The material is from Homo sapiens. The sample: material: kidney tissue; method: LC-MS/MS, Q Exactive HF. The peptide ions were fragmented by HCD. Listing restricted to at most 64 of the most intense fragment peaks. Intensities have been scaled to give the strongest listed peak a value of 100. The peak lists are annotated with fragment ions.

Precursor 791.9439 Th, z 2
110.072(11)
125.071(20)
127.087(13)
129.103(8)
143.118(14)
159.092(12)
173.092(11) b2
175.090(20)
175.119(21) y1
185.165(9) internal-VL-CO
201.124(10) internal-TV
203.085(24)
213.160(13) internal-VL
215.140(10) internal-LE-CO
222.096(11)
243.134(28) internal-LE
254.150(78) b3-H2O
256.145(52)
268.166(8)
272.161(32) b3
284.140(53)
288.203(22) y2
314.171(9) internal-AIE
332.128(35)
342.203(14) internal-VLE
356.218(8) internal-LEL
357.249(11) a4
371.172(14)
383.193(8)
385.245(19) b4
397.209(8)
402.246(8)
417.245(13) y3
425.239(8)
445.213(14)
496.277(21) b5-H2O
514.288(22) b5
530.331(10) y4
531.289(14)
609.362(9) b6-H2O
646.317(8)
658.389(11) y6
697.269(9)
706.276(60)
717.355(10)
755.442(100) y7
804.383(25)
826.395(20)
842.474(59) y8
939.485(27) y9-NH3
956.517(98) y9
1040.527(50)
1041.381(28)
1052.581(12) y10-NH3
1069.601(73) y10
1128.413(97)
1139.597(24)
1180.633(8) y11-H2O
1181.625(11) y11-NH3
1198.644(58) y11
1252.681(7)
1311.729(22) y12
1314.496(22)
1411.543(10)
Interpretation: ATVLELNSPGAIELR (99%)
Elemental formula: C69H119N19O23; Bond coverage: 12 of 14; Protein match: 11-beta-hydroxysteroid dehydrogenase type 2 (HSD11B2, P80365)